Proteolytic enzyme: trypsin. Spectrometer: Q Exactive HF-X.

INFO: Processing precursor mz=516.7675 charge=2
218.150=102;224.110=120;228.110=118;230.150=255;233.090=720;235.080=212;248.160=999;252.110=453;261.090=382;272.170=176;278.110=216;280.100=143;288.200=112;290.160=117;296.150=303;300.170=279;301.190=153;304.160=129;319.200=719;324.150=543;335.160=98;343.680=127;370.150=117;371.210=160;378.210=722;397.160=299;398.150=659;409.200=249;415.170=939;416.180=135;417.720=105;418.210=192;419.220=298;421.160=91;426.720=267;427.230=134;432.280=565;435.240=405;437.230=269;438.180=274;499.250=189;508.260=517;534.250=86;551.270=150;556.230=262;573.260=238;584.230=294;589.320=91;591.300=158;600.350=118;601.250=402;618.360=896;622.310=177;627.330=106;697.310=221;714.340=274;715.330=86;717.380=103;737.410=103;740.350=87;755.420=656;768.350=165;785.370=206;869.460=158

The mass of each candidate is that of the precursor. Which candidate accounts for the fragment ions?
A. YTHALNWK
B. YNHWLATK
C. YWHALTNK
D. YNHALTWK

B (YNHWLATK). Compare the matched b and y ions: 2 for A, 13 for B, 2 for C and 7 for D.

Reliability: near certain
Assignments:
230.150: y2-H2O
248.160: y2
252.110: int NH
261.090: b2-NH3
278.110: b2
300.170: int WL
301.190: y3-H2O
319.200: y3
378.210: y6++
397.160: b3-H2O
398.150: b3-NH3
415.170: b3
426.720: y7-NH3++
432.280: y4
435.240: y7++
437.230: int HWL
508.260: precursor-NH3++
551.270: int NHWL
584.230: b4-NH3
600.350: y5-H2O
601.250: b4
618.360: y5
697.310: b5-NH3
714.340: b5
737.410: y6-H2O
755.420: y6
768.350: b6-NH3
785.370: b6
869.460: y7